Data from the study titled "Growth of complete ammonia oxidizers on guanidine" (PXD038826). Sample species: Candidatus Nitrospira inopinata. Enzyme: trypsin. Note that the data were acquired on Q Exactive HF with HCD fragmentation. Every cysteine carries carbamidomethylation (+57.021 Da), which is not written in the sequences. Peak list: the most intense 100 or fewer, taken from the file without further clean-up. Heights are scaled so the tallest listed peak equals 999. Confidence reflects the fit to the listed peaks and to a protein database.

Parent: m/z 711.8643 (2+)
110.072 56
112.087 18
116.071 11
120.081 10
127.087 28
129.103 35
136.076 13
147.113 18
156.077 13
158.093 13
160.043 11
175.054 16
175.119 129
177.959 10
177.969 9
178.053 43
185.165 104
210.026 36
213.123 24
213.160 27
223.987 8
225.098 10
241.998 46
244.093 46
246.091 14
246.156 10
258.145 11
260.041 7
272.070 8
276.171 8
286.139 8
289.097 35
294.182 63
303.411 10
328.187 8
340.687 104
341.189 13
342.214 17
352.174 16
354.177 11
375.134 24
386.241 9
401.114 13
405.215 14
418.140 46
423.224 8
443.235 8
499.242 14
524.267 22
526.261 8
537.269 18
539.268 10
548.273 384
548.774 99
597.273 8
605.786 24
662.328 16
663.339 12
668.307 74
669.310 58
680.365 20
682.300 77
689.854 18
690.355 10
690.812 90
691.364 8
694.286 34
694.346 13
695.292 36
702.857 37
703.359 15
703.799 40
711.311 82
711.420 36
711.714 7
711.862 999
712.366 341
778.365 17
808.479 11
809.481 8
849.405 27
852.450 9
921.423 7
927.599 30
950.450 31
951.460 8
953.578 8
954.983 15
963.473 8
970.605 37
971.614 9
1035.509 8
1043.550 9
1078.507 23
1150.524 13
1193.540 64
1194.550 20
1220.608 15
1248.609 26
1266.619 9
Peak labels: Imm-R-NH3 (112.087) | Imm-F (120.081) | y1-NH3 (158.093) | y1 (175.119) | a2 (185.165) | b2 (213.160) | int. DGA (244.093) | y2 (246.156) | int. IDG (286.139) | b3 (328.187) | y4 (524.267) | y10-H2O++ (539.268) | y10++ (548.273) | y10++ iso1 (548.774) | y11-NH3++ (597.273) | y11++ (605.786) | y12++ (662.328) | y5 (680.365) | parent-H2O++ (702.857) | parent-H2O++ iso1 (703.359) | parent++ (711.862) | parent++ iso1 (712.366) | y6-NH3 (778.365) | y7-NH3 (849.405) | y8-NH3 (950.450) | y8-NH3 iso1 (951.460) | y10-NH3 (1078.507) | y11-NH3 (1193.540) | y11-NH3 iso1 (1194.550) | a12 (1220.608) | b12 (1248.609)
ID: VIDGATADRFMAR
Posterior probability: 0.99
Modifications: none; Formula: C60H99N19O19S; Monoisotopic mass: 1421.7085 Da; Error: +3.9 ppm; Explained intensity: 61%; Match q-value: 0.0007; Protein: Dihydrolipoamide acetyltransferase component of pyruvate dehydrogenase complex (NITINOP_0947, A0A0S4KWC8); Location: 375-387; Species: Candidatus Nitrospira; Stretches of unproven order: G4-D8, F10-M11